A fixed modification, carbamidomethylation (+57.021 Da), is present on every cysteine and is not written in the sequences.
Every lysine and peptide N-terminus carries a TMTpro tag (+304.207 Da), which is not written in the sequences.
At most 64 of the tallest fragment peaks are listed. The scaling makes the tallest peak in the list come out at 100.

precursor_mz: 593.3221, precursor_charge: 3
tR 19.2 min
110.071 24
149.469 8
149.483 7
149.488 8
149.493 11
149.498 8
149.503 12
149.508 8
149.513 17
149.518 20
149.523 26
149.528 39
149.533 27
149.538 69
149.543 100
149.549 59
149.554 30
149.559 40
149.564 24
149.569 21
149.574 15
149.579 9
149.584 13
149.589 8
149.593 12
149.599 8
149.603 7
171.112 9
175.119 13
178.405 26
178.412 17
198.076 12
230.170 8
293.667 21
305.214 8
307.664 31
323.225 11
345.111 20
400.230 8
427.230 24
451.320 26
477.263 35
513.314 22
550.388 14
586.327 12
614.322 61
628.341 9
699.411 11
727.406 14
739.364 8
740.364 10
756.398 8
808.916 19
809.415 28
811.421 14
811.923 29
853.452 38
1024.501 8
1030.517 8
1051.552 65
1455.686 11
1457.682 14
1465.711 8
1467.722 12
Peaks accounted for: y1 +R at 175.119, y3 +PQ at 400.230, y4 +L at 513.314, y5 +D at 628.341, y6 +Q at 756.398, y7 +P at 853.452, y7^2+ at 427.230, y9 +PT at 1051.552, b2 +GD at 477.263, b3 +H at 614.322, b3^2+ at 307.664, b4 +I at 727.406, a3 at 586.327, a4 at 699.411, imm(H) at 110.071, intact tag at 305.214
Candidates, best first:
1. GDHIPTPQDLPQR | 99%
PTMs: only the fixed ones; Bonds covered: 9 of 12; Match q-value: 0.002; Peptide ends: one end was not made by the enzyme; Order taken from the database: G1-D2, P5-T6, P11-Q12

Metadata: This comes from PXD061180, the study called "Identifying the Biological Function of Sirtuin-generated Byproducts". The sample under study is from Homo sapiens. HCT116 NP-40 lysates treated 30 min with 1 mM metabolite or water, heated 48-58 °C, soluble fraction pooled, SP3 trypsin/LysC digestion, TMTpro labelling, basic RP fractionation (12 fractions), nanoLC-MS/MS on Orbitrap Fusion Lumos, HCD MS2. Experimental condition: strain: HCT116; material: cell lysate; extract: soluble fraction after 48-58 °C heat gradient; multiplexed treatments: water control, O-acetyl-ADP-ribose, ADP-ribose, nicotinamide, NAD, AMP (1 mM each). Proteins were digested with trypsin. Which instrument and fragmentation? Orbitrap Fusion Lumos and HCD.